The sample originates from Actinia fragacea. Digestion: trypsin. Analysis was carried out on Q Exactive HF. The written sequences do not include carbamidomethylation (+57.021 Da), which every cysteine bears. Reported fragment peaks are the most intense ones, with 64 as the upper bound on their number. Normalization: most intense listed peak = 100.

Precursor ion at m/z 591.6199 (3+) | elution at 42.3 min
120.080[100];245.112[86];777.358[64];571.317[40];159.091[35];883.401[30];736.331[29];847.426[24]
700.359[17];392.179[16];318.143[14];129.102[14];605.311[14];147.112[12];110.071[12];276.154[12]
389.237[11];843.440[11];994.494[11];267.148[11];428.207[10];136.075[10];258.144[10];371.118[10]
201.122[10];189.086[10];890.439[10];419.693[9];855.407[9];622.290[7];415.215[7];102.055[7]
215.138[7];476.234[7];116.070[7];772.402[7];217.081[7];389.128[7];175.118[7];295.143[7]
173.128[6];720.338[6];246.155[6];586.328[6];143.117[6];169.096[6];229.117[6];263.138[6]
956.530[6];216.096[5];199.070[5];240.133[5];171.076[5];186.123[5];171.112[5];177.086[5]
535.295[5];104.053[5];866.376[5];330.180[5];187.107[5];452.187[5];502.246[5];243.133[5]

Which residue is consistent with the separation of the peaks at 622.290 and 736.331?
The gap amounts to 114.041; the matching residue is asparagine (N) at residue mass 114.043.

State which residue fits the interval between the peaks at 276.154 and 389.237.
Measured gap 113.083 versus residue mass 113.084: a match to leucine or isoleucine (L/I).

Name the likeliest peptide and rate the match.
ANEHGLNFLGDSEIEK, 99%

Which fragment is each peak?
imm E = 102.055; imm H = 110.071; imm F = 120.080; y1-H2O = 129.102; y1 = 147.112; y2-H2O = 258.144; y2 = 276.154; internal-GDSE = 389.128; y3 = 389.237; b4 = 452.187; y5 = 605.311; b6 = 622.290; y6 = 720.338; b7 = 736.331; y7 = 777.358; a8 = 855.407; b8-NH3 = 866.376; b8 = 883.401; y8 = 890.439

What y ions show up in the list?
y1, y2, y3, y5, y6, y7 and y8.

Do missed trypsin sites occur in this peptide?
No missed sites.

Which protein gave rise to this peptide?
Caprin-1-like (LOC116302796, A0A6P8IND7, Actinia tenebrosa), residues 307 to 322.

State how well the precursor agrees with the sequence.
Error +0.1 ppm vs. calculated m/z 591.6198.